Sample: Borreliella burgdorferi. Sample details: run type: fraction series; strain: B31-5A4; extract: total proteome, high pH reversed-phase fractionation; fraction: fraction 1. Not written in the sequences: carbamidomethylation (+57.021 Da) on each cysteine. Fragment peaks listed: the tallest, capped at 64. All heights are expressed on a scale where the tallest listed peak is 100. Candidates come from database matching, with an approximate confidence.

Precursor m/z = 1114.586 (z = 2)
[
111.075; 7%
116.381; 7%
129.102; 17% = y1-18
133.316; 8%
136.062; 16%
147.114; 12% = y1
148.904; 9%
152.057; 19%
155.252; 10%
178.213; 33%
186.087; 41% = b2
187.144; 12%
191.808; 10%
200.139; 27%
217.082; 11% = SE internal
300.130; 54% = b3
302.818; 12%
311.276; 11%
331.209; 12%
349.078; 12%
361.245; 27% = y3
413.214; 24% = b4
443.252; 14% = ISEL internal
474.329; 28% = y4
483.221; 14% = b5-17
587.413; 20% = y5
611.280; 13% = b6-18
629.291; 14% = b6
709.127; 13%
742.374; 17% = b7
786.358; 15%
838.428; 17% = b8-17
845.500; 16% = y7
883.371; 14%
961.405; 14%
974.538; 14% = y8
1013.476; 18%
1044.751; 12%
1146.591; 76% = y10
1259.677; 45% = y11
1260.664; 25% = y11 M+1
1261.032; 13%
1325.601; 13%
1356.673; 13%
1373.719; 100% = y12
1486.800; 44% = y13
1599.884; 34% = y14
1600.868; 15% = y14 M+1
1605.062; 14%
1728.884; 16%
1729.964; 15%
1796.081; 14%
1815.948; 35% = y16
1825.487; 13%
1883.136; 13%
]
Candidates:
#1 GQNISELINLGDQ(deam)EEILTIK | 99%
Modified residues: deamidation on Q13
Formula: C96H162N24O36
Theoretical neutral mass: 2227.1584 Da
Backbone bonds with an ion: 14 of 19
Observed mass: 2227.157 Da